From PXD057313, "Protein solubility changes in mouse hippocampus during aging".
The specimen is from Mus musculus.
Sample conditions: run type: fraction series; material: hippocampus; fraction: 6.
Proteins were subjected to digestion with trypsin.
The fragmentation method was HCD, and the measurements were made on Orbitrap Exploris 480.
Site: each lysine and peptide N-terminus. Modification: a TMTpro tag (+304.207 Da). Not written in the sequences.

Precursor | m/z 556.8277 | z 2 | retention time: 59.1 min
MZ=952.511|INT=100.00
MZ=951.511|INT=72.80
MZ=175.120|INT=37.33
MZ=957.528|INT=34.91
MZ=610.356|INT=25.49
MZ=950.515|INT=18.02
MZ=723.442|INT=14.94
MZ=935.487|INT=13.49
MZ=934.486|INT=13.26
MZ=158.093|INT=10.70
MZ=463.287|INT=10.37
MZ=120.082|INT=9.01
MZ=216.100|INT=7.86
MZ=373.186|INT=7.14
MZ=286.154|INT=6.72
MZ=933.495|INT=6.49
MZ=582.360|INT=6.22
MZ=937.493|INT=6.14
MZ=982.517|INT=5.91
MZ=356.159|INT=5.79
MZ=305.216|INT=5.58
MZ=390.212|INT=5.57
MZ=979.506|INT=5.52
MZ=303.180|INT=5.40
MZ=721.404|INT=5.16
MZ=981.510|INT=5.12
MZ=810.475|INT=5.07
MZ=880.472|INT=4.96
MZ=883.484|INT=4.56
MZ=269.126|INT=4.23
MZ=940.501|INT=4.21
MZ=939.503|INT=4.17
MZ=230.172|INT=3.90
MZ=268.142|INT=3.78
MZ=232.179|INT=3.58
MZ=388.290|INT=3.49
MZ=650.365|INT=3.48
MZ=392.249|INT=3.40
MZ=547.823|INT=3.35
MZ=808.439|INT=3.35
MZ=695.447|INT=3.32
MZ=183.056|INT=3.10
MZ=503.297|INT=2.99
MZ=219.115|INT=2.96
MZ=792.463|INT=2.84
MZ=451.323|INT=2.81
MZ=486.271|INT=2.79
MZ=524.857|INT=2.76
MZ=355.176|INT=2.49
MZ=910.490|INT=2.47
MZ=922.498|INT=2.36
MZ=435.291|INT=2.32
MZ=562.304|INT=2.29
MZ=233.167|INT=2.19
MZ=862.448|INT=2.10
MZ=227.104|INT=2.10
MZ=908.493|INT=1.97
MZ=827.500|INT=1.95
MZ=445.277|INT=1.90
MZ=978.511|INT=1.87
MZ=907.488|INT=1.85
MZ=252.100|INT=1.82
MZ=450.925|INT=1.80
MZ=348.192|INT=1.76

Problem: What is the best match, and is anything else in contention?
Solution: SAFLSQR
Confidence in the match: very strong
Also possible: nothing close

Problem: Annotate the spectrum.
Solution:
mz,ion
175.120,y1
303.180,y2
390.212,y3
503.297,y4
650.365,y5
721.404,y6
392.249,b1
463.287,b2
610.356,b3
723.442,b4
810.475,b5
158.093,y1-17
286.154,y2-17
373.186,y3-17
486.271,y4-17
445.277,b2-18
792.463,b5-18
435.291,a2
582.360,a3
695.447,a4
547.823,parent-18^2+
348.192,FLS internal
120.082,imm. F
305.216,cleaved tag